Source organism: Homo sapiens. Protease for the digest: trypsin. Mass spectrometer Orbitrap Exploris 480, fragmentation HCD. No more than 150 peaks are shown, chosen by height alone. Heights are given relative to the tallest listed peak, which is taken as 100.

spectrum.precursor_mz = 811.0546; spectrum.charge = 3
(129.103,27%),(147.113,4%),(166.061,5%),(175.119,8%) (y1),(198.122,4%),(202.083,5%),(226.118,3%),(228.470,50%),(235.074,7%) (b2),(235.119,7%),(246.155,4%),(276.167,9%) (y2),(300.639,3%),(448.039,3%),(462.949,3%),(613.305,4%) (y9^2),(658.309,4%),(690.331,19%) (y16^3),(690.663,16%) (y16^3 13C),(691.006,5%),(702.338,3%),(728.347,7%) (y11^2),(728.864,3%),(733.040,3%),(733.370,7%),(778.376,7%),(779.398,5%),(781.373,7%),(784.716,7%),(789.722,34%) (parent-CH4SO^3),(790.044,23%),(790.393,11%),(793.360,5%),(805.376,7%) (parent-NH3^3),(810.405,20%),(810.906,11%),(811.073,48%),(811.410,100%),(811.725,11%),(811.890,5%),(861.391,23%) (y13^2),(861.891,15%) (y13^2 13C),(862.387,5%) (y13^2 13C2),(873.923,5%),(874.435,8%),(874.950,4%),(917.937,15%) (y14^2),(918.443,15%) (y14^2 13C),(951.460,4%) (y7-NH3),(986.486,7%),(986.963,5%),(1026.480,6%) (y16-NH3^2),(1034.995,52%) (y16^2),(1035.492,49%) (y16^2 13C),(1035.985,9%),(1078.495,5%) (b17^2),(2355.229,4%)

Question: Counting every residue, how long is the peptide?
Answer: Peptide length = 19 residues.

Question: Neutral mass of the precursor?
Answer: 2430.142 Da, which is the difference m/z − 1.00728 multiplied by 3.

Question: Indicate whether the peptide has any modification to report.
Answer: Yes. Modification entry: oxidation on M1.

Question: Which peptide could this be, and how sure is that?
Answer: M[Oxidation]SKPHLHETEEQPYFRETR
Match probability: 0.99
Lower-ranked matches: n/a